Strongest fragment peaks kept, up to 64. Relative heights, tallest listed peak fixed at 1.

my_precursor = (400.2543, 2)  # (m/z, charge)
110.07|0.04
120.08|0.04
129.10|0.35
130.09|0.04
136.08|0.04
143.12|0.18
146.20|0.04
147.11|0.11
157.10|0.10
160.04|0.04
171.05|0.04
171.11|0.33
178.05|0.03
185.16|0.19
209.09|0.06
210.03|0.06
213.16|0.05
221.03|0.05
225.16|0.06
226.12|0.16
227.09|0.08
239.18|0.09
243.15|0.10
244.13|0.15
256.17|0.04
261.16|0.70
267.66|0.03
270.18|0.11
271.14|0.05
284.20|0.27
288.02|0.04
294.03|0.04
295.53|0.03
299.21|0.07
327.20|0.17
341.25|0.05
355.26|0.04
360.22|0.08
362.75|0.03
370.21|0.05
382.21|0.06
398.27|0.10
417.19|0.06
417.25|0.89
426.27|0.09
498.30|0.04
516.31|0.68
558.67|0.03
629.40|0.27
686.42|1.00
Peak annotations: y1 at 147.11, y2 at 261.16, y3 at 360.22, y4 at 417.25, y5 at 516.31, y6 at 629.40, y7 at 686.42, b2 at 171.11, b3 at 284.20, y1-H2O at 129.10, y1-NH3 at 130.09, y2-H2O at 243.15, y2-NH3 at 244.13, a2 at 143.12, int(VG) at 157.10, int(LV-CO) at 185.16, int(LV) at 213.16, int(VGV) at 256.17, int(GLV) at 270.18, int(GVN) at 271.14, int(GLVG) at 327.20, int(VGVN) at 370.21
ID: LGLVGVNK, probability 0.99
Mods: none
Formula: C36H66N10O10
Monoisotopic mass: 798.4963 Da
Mass error: -2.9 ppm
Share of listed intensity explained: 80%
Backbone bonds with an ion: 7 of 7
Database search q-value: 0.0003
Residues whose order the peaks leave open: none

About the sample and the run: The digestion used trypsin. Data were collected with HCD fragmentation on Q Exactive.